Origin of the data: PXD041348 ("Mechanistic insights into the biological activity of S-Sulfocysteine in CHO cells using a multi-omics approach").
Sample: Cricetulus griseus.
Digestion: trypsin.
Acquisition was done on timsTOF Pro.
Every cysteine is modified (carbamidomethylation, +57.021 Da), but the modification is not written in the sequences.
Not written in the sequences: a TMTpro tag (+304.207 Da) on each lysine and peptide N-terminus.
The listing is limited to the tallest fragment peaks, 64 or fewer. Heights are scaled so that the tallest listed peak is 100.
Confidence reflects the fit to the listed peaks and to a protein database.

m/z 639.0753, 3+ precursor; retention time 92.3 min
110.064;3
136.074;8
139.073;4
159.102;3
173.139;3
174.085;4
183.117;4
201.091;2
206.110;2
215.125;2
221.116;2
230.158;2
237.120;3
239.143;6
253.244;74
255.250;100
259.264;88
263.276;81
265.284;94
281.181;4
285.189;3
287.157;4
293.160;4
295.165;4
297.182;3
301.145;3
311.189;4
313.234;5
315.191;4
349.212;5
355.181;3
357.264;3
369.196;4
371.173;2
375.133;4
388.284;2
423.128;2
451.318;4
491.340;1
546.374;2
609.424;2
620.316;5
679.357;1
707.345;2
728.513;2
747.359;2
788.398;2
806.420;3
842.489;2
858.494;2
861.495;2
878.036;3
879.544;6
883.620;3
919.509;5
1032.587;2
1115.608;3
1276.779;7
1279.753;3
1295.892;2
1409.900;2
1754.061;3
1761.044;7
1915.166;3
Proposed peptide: AEDSVLLKK
Reliability: 0.90
Monoisotopic mass: 1914.1971 Da; Matched intensity: 5%; Bonds covered: 6 of 8; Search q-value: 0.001
Peak identities: 451.318: y1, 620.316: b3, 679.357: a4, 707.345: b4, 788.398: b5-H2O, 806.420: b5, 883.620: y2, 919.509: b6, 1032.587: b7, 1295.892: y6